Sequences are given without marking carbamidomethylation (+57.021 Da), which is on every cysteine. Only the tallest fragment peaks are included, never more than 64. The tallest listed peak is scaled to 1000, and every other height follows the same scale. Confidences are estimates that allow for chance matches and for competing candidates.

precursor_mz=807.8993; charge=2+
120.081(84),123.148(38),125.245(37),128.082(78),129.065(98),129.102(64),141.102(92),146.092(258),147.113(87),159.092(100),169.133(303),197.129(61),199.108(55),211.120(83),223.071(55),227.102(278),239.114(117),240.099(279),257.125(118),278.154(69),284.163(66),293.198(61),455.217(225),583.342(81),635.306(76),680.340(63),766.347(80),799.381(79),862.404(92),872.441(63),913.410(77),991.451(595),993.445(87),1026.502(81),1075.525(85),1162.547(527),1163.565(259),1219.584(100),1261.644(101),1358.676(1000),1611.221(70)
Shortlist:
1. QQPVSADQWELWK - good, 90%
Modified residues: none
Monoisotopic mass: 1613.7838 Da
Share of listed intensity explained: 49%
Backbone bonds with an ion: 5 of 12
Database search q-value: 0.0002
Species: Trichoplusia ni
Neutral mass: 1613.784 Da
Residues whose order the peaks leave open: A6-W12
Identified fragments: 129.102 is y1-H2O, 147.113 is y1, 159.092 is immonium W, 169.133 is int(PV-CO), 197.129 is int(PV), 239.114 is b2-H2O, 240.099 is b2-NH3, 257.125 is b2, 284.163 is int(PVS), 799.381 is precursor-NH3^2+, 872.441 is y6-NH3, 1075.525 is y8, 1162.547 is y9, 1261.644 is y10, 1358.676 is y11

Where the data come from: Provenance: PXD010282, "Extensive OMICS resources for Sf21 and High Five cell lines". The study's record names Spodoptera frugiperda and Trichoplusia ni. Recorded for this sample: strain: High Five; material: cells; extract: tryptic peptides, high pH reversed-phase prefractionated; method: MaxQuant Andromeda peak list, HCD FTMS. The proteins were cleaved with trypsin. Fragment peaks have been charge-reduced to 1+ wherever their charge could be determined.